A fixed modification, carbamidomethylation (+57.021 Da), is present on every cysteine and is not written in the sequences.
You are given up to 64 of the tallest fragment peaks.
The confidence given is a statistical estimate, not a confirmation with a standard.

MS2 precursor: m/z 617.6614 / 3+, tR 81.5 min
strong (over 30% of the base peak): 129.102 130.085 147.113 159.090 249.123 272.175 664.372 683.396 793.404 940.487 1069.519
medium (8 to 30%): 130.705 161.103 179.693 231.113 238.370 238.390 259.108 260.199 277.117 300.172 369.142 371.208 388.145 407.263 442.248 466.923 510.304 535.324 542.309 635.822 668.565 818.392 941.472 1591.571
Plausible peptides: {"WLLAAAGVEFEEQFLK": "confident, 99%"}
Modifications: none | Monoisotopic mass: 1849.9614 Da | Mass error: +0.5 ppm | Matched intensity: 72% | Backbone bonds with an ion: 10 of 15 | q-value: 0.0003 | Source protein: Glutathione S-transferase alpha-3 (Gsta3, P04904) | Protein positions: 21-36 | Taxon: Rattus norvegicus
Matched peaks: y1 147.113; y2 260.199; y3 407.263; y4 535.324; y5 664.372; y6 793.404; y7 940.487; y8 1069.519; b2 300.172; b7 683.396; y1-H2O 129.102; y1-NH3 130.085; a2 272.175; int(EF-CO) 249.123; int(EF-H2O) 259.108; int(EF) 277.117; immonium W 159.090

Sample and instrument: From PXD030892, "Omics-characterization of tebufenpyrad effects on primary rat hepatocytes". Source species: Rattus norvegicus. Sample details: treatment: vehicle (DMSO); dose: 0 µM (1% DMSO); time: 24 h. Proteins were subjected to digestion with trypsin. Run on Q Exactive.